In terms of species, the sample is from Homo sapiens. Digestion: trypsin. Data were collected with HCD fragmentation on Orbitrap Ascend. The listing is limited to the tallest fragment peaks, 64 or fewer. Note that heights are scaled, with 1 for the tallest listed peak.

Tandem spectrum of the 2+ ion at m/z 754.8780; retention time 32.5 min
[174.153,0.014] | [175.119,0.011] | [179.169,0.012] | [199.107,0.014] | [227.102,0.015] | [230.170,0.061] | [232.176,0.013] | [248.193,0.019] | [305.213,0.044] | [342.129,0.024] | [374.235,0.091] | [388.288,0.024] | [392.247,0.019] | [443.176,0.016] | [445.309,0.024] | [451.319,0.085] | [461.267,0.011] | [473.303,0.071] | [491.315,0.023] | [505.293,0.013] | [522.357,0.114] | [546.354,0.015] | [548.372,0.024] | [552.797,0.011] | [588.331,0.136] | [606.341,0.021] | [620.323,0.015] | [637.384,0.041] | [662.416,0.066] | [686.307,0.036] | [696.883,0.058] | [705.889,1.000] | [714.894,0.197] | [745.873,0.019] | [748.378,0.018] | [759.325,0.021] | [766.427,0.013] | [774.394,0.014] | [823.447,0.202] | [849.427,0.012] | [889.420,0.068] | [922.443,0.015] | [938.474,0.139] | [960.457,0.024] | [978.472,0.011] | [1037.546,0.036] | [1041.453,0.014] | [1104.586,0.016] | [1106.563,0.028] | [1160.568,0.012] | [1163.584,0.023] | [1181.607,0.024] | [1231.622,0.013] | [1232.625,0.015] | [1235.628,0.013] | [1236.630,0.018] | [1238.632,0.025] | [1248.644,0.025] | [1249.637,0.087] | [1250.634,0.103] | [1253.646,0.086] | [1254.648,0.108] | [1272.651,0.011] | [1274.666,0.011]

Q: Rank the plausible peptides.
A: [TMTpro]-S[Phospho]VDGEDAK[TMTpro] (firm, 99%)

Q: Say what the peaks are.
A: 305.213: cleaved tag | 451.319: y1 | 473.303: b2-H3PO4 | 522.357: y2 | 588.331: b3-H3PO4 | 637.384: y3 | 686.307: b3 | 705.889: p-H3PO4^2 | 745.873: p-H2O^2 | 766.427: y4 | 774.394: b5-H3PO4 | 823.447: y5 | 889.420: b6-H3PO4 | 938.474: y6 | 960.457: b7-H3PO4 | 1037.546: y7